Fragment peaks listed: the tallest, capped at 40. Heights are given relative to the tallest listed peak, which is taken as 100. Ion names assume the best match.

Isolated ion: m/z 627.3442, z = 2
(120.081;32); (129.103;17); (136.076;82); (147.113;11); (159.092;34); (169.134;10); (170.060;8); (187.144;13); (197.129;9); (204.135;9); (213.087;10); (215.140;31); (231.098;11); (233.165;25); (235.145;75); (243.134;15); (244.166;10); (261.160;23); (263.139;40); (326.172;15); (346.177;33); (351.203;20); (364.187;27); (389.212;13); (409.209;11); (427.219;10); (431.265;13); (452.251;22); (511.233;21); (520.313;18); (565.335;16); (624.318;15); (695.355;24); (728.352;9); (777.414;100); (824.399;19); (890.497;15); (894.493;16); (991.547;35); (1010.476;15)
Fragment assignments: 147.113 [y1+ +K]; 204.135 [y2+ +G]; 351.203 [y3+ +F]; 452.251 [y4+ +T]; 777.414 [y7+ +PEV]; 389.212 [y7++]; 890.497 [y8+ +L]; 991.547 [y9+ +T]; 263.139 [b2+ +VY]; 364.187 [b3+ +T]; 129.103 [y1-H2O+]; 346.177 [b3-H2O+]; 235.145 [a2+]; 187.144 [internal TL-CO]; 197.129 [internal TL-H2O]; 215.140 [internal TL]; 326.172 [internal PEV]; 427.219 [internal PEVT]; 120.081 [imm F]; 136.076 [imm Y]
Top hit: VYTLPEVTFGK (99%)
Molecular formula: C60H92N12O17 | Monoisotopic mass: 1252.6703 Da | Mass error: +2.8 ppm | Bonds covered: 7 of 10 | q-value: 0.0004

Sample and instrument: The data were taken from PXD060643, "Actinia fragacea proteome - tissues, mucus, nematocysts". The sample was sourced from Actinia fragacea. Conditions of this sample: extract: SDT buffer protein extract, trypsin digest. The peptides come from proteins digested with trypsin. Instrument: Q Exactive HF; fragmentation: HCD.